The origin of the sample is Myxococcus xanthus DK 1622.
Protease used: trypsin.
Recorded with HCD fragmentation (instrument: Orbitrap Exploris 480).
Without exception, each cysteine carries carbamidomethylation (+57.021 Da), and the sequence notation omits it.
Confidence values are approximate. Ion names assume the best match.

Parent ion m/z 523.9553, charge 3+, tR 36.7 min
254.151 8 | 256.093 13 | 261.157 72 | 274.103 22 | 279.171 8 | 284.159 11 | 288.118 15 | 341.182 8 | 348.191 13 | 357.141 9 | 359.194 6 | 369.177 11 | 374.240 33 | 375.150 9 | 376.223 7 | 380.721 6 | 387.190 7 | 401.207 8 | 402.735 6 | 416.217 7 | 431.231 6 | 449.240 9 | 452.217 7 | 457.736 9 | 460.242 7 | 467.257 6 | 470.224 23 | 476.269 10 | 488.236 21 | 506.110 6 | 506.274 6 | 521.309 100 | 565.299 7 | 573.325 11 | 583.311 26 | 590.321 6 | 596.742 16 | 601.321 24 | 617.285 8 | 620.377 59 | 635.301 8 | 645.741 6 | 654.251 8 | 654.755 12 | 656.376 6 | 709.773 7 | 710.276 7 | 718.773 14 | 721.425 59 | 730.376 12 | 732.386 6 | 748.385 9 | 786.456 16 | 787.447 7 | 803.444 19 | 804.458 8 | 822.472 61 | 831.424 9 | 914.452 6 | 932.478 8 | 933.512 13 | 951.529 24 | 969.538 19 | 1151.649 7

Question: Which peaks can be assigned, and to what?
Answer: 261.157 (y2 +NK); 374.240 (y3 +L); 521.309 (y4 +F); 620.377 (y5 +V); 721.425 (y6 +T); 822.472 (y7 +T); 969.538 (y8 +F); 401.207 (b4); 488.236 (b5 +S); 601.321 (b6 +L); 748.385 (b7 +F); 804.458 (y7-H2O); 402.735 (y7-H2O 2+); 951.529 (y8-H2O); 476.269 (y8-H2O 2+); 1151.649 (y10-H2O); 254.151 (b3-H2O); 470.224 (b5-H2O); 583.311 (b6-H2O); 730.376 (b7-H2O); 831.424 (b8-H2O); 932.478 (b9-H2O); 460.242 (a5); 573.325 (a6); 256.093 (int(GES-H2O)); 274.103 (int(GES)); 288.118 (int(TGE)); 348.191 (int(SLF)); 375.150 (int(TGES)); 387.190 (int(GESL)); 449.240 (int(SLFT))

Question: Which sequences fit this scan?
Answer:
1. LTGESLFTTVFLNK	99%

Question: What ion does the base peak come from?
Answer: You are looking at y4 at m/z 521.309, which corresponds to the last 4 residues (FLNK), charge 1+.